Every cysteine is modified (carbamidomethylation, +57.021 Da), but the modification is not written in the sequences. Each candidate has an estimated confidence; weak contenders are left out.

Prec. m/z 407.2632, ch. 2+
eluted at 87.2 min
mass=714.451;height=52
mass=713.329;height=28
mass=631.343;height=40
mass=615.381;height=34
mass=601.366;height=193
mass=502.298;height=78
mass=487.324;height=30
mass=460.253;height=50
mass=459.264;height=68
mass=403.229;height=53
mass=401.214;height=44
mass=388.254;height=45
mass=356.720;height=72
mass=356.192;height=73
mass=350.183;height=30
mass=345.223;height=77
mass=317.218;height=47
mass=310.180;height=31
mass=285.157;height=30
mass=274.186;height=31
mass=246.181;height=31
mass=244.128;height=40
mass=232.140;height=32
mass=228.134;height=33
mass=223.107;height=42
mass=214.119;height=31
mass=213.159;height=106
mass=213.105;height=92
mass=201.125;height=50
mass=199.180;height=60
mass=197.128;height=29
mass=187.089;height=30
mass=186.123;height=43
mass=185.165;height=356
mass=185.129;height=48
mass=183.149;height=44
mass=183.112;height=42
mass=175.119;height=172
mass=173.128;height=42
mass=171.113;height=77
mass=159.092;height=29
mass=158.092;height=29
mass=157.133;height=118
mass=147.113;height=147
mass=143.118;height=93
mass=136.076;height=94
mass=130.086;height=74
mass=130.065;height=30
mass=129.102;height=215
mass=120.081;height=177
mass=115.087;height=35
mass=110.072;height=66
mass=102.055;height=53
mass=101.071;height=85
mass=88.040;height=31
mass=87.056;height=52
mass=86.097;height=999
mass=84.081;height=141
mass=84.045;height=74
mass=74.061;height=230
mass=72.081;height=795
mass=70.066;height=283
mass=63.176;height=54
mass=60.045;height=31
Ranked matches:
  VLNVAAVK - 0.98
Modified residues: none
Molecular formula: C37H68N10O10
Theoretical neutral mass: 812.5120 Da
Intensity explained: 57%
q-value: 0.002
Precursor neutral mass: 812.512 Da
Termini: one end was not made by the enzyme
Order not shown by the fragments: none
Fragment matches: immonium V = 72.081; immonium K-NH3 = 84.081; immonium L/I = 86.097; immonium N = 87.056; y1-H2O+ = 129.102; y1-NH3+ = 130.086; int VA-CO = 143.118; y1+ = 147.113; int VA = 171.113; a2+ = 185.165; int NV-CO = 186.123; b2+ = 213.159; int NV = 214.119; int LN = 228.134; y2+ = 246.181; int NVA = 285.157; y3+ = 317.218; int NVAA = 356.192; y4+ = 388.254; y5+ = 487.324; y6+ = 601.366; y7+ = 714.451

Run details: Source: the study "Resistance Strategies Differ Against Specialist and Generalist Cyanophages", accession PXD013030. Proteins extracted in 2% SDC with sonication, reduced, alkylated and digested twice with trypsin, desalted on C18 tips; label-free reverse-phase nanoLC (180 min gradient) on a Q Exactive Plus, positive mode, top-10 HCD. Experimental condition: organism: Synechococcus; treatment: cyanophage infection. The peptides come from proteins digested with trypsin. Note that fragmentation was by HCD.